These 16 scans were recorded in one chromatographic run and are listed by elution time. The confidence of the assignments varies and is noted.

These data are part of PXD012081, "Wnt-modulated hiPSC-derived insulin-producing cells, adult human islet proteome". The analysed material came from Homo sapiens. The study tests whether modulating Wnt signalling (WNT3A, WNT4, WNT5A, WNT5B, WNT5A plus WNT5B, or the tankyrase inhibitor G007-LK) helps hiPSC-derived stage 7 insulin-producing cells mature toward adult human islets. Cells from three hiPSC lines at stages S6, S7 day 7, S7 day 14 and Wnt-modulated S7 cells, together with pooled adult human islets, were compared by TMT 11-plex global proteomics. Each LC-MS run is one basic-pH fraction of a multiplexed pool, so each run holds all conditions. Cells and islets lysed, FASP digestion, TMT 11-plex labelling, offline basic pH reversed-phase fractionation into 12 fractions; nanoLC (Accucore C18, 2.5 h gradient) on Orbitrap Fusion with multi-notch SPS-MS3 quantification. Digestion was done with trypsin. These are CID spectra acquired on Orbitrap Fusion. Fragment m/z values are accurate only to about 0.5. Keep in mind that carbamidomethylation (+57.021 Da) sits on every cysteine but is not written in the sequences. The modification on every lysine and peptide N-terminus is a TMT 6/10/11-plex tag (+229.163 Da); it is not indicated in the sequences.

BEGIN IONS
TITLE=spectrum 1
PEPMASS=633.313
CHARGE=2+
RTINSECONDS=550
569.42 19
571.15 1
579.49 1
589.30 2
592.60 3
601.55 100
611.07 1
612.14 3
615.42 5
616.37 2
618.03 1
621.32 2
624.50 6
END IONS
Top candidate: QEM(ox)VNM(ox)PR
How sure: 60%
Alternatives: none of these - 40%
Assigned peaks: y5-NH3 = 615.42; parent-H2O++ = 624.50

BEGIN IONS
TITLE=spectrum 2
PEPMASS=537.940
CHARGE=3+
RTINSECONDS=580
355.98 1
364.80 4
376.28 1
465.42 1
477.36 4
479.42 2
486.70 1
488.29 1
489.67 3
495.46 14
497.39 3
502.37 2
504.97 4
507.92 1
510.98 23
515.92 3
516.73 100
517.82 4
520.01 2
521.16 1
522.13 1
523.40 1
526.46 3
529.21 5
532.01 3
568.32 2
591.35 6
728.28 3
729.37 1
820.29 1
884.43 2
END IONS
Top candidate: QM(ox)M(ox)TMHNTK
How sure: 45%
Alternatives: QM(ox)MTM(ox)HNTK - 25%; QMM(ox)TM(ox)HNTK - 25%
The doubt is over which residue is modified.
Protein: ATP synthase F(0) complex subunit a (MT-ATP6, P00846); Protein positions: 56-64; Species: Homo sapiens
Assigned peaks under the best match: y4++ = 364.80; y2 = 477.36; b6++ = 510.98; parent-H2O+++ = 532.01; y3 = 591.35; y4 = 728.28; y4 13C = 729.37; b5 = 884.43

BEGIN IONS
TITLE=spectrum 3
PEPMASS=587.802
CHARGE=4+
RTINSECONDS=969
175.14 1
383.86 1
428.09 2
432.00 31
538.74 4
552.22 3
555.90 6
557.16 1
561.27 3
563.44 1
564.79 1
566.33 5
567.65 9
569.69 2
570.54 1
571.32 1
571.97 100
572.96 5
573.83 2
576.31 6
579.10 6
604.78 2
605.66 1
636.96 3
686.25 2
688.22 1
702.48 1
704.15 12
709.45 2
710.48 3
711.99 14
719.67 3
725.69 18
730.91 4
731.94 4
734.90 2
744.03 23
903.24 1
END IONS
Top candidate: M(ox)REHVMNEVDTNKDR
How sure: 60%
Alternatives: MREHVM(ox)NEVDTNKDR - 35%
The doubt is over which residue is modified.
Protein: Nucleobindin-2 (NUCB2, P80303); Protein positions: 297-311; Species: Homo sapiens
Assigned peaks under the best match: y5++ = 432.00; y7++ = 538.74; b7++ = 571.97; b8++ = 636.96; b14+++ or y10++ = 725.69; b10-H2O++ = 734.90; b10++ = 744.03

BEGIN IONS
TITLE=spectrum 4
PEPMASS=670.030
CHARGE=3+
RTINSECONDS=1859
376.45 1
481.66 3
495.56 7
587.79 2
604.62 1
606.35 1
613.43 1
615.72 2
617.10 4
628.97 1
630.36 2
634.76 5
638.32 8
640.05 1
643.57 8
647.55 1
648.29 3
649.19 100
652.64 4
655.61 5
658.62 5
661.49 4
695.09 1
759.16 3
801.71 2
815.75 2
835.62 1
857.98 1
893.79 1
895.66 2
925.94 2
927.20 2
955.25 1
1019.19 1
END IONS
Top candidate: KLCEPSGTGAGIM(ox)GR
How sure: 90%
Share of listed intensity explained: 5%; Protein: Centrosomal protein of 112 kDa (CEP112, Q8N8E3); Protein positions: 46-60; Species: Homo sapiens
Assigned peaks: b4++ = 495.56; b11++ = 759.16

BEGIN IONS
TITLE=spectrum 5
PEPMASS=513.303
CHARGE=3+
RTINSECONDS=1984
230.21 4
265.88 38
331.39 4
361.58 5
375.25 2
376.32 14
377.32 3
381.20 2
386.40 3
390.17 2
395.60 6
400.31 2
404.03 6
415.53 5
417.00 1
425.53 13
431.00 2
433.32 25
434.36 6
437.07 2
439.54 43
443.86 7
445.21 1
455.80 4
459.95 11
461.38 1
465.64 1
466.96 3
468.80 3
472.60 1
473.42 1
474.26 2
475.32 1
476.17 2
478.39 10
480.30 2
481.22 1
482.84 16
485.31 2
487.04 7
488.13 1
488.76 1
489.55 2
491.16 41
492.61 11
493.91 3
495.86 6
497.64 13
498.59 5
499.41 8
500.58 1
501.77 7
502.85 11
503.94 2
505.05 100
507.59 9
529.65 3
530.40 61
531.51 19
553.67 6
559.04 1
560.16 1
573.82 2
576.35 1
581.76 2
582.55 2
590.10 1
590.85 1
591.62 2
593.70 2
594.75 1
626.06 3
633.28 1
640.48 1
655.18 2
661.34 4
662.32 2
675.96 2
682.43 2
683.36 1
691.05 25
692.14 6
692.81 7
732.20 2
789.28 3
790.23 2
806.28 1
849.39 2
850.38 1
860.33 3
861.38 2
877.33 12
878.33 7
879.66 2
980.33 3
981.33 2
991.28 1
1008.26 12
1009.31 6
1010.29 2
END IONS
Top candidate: RTYVGAMPGK
How sure: 99%
Share of listed intensity explained: 51%; Protein: Lon protease homolog, mitochondrial (LONP1, P36776); Protein positions: 563-572; Species: Homo sapiens
Assigned peaks: y3++ = 265.88; y1 = 376.32; y1 13C = 377.32; y2 = 433.32; y2 13C = 434.36; b6++ = 439.54; b7++ = 505.05; parent-H2O+++ = 507.59; y3 = 530.40; y3 13C = 531.51; y4 = 661.34; y4 13C = 662.32; b6 = 877.33; b6 13C = 878.33; b7 = 1008.26; b7 13C = 1009.31

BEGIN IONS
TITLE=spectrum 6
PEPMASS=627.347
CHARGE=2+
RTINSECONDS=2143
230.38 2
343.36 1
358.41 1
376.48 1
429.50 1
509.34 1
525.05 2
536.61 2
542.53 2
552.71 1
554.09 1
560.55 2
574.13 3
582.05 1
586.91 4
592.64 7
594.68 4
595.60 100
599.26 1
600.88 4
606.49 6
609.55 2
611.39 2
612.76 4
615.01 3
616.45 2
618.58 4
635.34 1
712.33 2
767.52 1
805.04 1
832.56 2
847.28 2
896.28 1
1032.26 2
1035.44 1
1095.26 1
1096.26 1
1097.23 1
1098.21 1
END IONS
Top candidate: QAIGLM(ox)GYR
How sure: 90%
Share of listed intensity explained: 2%; Protein: Grancalcin (GCA, P28676); Protein positions: 146-154; Species: Homo sapiens
Assigned peaks: parent-H2O++ = 618.58

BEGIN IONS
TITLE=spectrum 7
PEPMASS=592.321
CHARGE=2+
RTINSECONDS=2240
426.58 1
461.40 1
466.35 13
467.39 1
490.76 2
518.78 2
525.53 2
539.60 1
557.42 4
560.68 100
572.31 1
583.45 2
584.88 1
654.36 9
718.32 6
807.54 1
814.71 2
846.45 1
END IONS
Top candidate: M(ox)LLDQYR
How sure: 90%
Share of listed intensity explained: 15%; Protein: Alpha-mannosidase 2 (MAN2A1, Q16706); Protein positions: 402-408; Species: Homo sapiens
Assigned peaks: y3 = 466.35; y3 13C = 467.39; parent-H2O++ = 583.45; b4 = 718.32

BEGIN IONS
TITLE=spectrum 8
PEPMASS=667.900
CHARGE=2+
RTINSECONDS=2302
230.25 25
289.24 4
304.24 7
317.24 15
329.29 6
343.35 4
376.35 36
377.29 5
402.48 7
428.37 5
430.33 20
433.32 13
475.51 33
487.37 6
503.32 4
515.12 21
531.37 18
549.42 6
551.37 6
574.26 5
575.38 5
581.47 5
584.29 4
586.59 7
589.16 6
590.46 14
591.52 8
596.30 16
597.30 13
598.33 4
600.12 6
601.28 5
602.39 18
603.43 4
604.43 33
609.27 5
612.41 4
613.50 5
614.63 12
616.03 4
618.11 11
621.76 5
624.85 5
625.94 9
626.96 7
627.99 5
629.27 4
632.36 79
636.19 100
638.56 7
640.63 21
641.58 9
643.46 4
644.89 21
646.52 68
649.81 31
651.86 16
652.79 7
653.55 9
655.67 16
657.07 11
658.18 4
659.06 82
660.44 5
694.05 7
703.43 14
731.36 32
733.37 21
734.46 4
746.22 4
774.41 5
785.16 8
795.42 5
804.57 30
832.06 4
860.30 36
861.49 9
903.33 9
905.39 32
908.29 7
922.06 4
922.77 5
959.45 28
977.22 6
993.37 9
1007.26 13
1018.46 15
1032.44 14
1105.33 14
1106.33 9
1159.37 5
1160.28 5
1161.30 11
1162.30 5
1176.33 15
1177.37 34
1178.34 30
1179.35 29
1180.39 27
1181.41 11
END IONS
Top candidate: SLTAEEVK
How sure: 99%
Share of listed intensity explained: 33%; Protein: ATPase family AAA domain-containing protein 2 (ATAD2, Q6PL18); Protein positions: 969-976; Species: Homo sapiens
Assigned peaks: a1 = 289.24; b1 = 317.24; y1 = 376.35; y1 13C = 377.29; b2 = 430.33; y2 = 475.51; a3 = 503.32; b3 = 531.37; b4-H2O = 584.29; b4 = 602.39; b4 13C = 603.43; y3 = 604.43; parent-H2O++ = 659.06; b5 = 731.36; y4 = 733.37; y4 13C = 734.46; y5 = 804.57; b6 = 860.30; b6 13C = 861.49; y6 = 905.39; b7 = 959.45; y7 = 1018.46

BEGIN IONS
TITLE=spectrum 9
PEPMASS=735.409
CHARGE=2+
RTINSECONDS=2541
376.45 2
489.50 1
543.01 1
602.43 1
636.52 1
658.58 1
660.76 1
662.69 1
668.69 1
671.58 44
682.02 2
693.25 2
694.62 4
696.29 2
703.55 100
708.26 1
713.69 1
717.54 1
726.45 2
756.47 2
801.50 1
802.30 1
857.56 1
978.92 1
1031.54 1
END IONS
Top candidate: EM(ox)SQLM(ox)LK
How sure: 90%
Share of listed intensity explained: 58%; Protein: SWI/SNF-related matrix-associated actin-dependent regulator of chromatin subfamily A containing DEAD/H box 1 (SMARCAD1, Q9H4L7); Protein positions: 799-806; Species: Homo sapiens
Assigned peaks: b4-H2O = 703.55; parent-H2O++ = 726.45

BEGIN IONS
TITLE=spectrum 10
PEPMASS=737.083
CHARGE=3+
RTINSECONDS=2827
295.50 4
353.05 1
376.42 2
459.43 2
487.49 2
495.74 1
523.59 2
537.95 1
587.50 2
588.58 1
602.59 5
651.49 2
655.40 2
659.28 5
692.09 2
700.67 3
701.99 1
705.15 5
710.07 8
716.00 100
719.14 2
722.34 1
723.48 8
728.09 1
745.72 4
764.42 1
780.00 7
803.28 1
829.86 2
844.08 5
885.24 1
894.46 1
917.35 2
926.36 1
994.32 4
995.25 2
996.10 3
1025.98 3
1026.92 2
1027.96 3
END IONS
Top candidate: QEKETELELQM(ox)K
How sure: 99%
Share of listed intensity explained: 16%; Protein: WD repeat-containing protein 75 (WDR75, Q8IWA0); Protein positions: 409-420; Species: Homo sapiens
Assigned peaks: a2 = 459.43; b6++ = 602.59; b7++ = 659.28; b8++ = 723.48; b9++ = 780.00; b10++ = 844.08

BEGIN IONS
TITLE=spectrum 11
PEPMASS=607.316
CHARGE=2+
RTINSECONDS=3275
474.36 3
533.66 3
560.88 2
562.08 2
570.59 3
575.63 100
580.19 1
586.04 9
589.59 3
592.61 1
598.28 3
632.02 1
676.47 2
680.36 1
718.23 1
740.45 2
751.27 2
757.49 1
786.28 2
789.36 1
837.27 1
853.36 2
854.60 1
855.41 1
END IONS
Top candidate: M(ox)AYELWR
How sure: 90%
Share of listed intensity explained: 4%; Protein: Vacuolar protein sorting-associated protein 33B (VPS33B, Q9H267); Protein positions: 202-208; Species: Homo sapiens
Assigned peaks: y3 = 474.36; parent-H2O++ = 598.28

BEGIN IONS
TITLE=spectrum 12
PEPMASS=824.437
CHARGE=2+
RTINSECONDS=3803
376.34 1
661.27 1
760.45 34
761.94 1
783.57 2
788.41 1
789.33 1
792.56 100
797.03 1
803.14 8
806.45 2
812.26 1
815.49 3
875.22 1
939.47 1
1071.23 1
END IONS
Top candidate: M(ox)SIYQAM(ox)WK
How sure: 90%
Share of listed intensity explained: 3%; Protein: Epiplakin (EPPK1, P58107); Species: Homo sapiens
Assigned peaks: y1 = 376.34; parent-H2O++ = 815.49; b6 = 939.47

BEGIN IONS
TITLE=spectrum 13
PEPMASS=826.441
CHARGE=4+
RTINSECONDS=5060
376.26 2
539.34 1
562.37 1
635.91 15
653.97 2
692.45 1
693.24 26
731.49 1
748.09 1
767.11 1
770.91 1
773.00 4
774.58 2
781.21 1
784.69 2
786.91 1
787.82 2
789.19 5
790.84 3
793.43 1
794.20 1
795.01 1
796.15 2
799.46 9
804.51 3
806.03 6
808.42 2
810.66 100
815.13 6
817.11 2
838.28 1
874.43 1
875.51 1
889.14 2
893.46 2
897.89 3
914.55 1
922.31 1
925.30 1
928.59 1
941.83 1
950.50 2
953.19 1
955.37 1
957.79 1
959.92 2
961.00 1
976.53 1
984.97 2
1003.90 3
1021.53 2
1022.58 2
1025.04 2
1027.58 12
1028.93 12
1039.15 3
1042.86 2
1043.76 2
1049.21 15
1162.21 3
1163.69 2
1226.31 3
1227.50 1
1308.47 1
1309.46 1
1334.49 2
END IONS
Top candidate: CM(ox)TTVSWDGDKLQCVQKGEK
How sure: 99%
Share of listed intensity explained: 17%; Protein: Retinol-binding protein 1 (RBP1, P09455); Protein positions: 83-102; Species: Homo sapiens
Assigned peaks: y10+++ = 635.91; y7++ = 653.97; y12+++ = 693.24; y12++ = 1039.15; b8 = 1226.31; b8 13C = 1227.50

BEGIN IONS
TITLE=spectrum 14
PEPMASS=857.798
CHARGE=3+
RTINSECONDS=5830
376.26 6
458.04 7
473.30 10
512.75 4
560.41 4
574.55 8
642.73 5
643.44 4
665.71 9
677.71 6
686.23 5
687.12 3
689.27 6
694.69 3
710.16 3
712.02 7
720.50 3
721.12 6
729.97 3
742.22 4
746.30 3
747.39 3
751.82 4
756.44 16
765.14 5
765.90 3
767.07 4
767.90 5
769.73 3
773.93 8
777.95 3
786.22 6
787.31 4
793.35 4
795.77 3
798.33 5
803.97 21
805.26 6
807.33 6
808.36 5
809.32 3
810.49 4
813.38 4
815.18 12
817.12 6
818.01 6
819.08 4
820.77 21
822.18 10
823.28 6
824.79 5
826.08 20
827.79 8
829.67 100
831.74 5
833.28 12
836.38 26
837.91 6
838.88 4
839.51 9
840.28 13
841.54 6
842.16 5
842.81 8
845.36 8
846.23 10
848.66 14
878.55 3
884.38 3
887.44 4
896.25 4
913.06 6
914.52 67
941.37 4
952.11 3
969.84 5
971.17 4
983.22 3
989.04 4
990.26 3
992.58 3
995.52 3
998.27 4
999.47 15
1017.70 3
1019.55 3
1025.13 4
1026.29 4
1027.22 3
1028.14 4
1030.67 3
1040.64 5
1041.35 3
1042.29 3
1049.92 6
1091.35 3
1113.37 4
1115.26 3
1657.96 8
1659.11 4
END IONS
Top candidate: LSLSHSPSVFSSAQPQDTPK
How sure: 99%
Share of listed intensity explained: 38%; Protein: Protein Shroom2 (SHROOM2, Q13796); Protein positions: 1109-1128; Species: Homo sapiens
Assigned peaks: y1 = 376.26; y2 = 473.30; y3 = 574.55; b12++ = 729.97; b13-H2O++ = 756.44; b14-H2O++ = 820.77; b14++ = 829.67; b6-H2O = 836.38; y6 = 914.52; b17++ = 999.47; y19++ = 1115.26; b14 = 1657.96; b14 13C = 1659.11

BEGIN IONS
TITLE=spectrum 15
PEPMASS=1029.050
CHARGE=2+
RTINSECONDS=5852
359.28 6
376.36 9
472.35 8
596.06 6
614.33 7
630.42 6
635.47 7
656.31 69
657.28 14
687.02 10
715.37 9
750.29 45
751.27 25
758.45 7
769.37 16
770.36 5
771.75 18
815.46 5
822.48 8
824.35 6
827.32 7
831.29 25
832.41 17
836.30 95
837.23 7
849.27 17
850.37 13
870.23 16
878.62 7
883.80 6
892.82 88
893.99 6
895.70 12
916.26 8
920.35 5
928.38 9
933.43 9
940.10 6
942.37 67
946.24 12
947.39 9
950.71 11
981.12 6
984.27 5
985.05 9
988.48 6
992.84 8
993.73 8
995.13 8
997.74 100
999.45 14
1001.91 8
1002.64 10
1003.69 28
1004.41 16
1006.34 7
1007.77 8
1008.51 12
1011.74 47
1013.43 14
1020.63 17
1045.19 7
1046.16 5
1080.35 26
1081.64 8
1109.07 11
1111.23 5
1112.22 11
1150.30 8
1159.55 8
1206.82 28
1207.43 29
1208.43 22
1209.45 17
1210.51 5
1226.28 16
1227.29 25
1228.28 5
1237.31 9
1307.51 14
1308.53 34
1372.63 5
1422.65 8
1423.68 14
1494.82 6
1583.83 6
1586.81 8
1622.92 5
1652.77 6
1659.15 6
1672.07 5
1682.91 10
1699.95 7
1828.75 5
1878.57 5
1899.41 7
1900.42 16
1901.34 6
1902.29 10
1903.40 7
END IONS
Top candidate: ELYDVYVDNQNVK
How sure: 90%
Share of listed intensity explained: 14%; Protein: DENN domain-containing protein 11 (DENND11, A4D1U4); Protein positions: 329-341; Species: Homo sapiens
Assigned peaks: y1 = 376.36; b2 = 472.35; b4 = 750.29; b4 13C = 751.27; y5 or b5-H2O = 831.29; b5 = 849.27; y6-H2O = 928.38; y6 = 946.24; y6 13C = 947.39; a6 = 984.27; b7 = 1111.23; b8 = 1226.28; y9 = 1307.51; y10 = 1422.65

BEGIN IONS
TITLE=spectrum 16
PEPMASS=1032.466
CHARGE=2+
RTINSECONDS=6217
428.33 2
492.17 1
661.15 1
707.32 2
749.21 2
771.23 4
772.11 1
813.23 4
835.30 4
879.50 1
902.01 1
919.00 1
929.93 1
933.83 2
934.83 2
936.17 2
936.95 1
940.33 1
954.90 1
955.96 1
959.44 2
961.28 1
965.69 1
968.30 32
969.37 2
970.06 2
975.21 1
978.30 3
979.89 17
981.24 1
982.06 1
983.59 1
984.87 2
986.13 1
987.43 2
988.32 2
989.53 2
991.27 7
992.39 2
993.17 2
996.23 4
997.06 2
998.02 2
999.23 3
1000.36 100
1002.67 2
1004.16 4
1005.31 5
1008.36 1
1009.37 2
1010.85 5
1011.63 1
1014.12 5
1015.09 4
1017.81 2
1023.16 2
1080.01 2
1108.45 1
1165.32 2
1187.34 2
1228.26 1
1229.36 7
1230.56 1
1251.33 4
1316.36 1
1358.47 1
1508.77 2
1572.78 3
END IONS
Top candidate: M(ox)DTLEPFGDEFSGM(ox)AR
How sure: 90%
Share of listed intensity explained: 19%; Protein: Semaphorin-6A (SEMA6A, Q9H2E6); Protein positions: 149-164; Species: Homo sapiens
Assigned peaks: y7 = 813.23; b5 = 835.30; y9-NH3 = 968.30; y9-NH3 13C = 969.37; y11 = 1229.36; y11 13C = 1230.56; b9 = 1251.33; y14 = 1572.78